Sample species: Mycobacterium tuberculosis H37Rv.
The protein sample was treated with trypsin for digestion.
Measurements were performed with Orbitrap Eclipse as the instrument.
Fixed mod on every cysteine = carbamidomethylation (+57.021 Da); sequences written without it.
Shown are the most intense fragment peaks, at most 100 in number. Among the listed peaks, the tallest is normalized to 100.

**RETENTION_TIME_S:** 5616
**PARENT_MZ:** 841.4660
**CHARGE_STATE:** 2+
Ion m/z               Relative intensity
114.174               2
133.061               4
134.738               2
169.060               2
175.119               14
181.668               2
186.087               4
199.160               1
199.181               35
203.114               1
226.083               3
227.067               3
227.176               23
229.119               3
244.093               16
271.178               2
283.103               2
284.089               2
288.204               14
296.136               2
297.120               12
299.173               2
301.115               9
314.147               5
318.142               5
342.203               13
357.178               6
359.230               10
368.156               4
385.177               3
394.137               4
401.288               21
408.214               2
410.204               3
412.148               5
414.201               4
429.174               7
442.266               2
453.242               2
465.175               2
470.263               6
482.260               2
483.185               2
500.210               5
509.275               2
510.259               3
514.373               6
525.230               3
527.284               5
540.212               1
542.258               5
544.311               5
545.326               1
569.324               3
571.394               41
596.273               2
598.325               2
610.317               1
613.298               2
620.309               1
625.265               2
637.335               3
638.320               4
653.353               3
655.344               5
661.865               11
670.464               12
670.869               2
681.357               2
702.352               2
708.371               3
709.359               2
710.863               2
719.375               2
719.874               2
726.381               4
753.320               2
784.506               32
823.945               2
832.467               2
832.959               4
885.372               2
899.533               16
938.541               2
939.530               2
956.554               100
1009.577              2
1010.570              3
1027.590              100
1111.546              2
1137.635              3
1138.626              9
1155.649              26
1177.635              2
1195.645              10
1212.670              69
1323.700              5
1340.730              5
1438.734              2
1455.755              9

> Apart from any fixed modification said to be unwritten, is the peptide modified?
Modifications to report: none.

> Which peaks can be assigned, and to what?
ion	m/z
y9	956.554
y10	1027.590
y12	1212.670
y5	571.394
a2	199.181
y7	784.506
y11	1155.649
b2	227.176
y3	401.288
y8	899.533
int DQ	244.093
y2	288.204
y1	175.119
b3	342.203
y6	670.464
y13-H2O++	661.865
y12-NH3	1195.645
y14	1455.755
y11-NH3	1138.626
int DQG	301.115
int DQGQ	429.174
y4	514.373
int LDQ	357.178
b4	470.263
b5	527.284
y13	1340.730
y13-NH3	1323.700
int QGQ	314.147
b6	655.344
b7	726.381
int LDQG	414.201
precursor-NH3++	832.959
int QG	186.087
b6-NH3	638.320
int LD	229.119
b5-NH3	510.259
y11-H2O	1137.635
y10-NH3	1010.570
y11-H2O++	569.324
b7-H2O	708.371
b6-H2O	637.335
y9-NH3	939.530
y12-NH3++	598.325
b5-H2O	509.275
y13++	670.869
precursor-H2O++	832.467
b7-NH3	709.359
y10-H2O	1009.577
y14-NH3++	719.874
a4	442.266
y2-NH3	271.178
y14-NH3	1438.734
b11	1111.546
y14-H2O++	719.375
y9-H2O	938.541

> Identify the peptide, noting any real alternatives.
  LLDQGQAGDNVGLLLR [0.99]

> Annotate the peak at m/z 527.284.
The peak at m/z 527.284 belongs to b5, i.e. the first 5 residues (LLDQG), charge 1+.

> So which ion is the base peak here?
Peak at m/z 956.554, assigned y9: the last 9 residues (GDNVGLLLR), charge 1+.

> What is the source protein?
Elongation factor Tu (tuf, P9WNN1), residues 267 to 282.

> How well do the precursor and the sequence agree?
m/z (calc) = 841.4652; error = +0.9 ppm.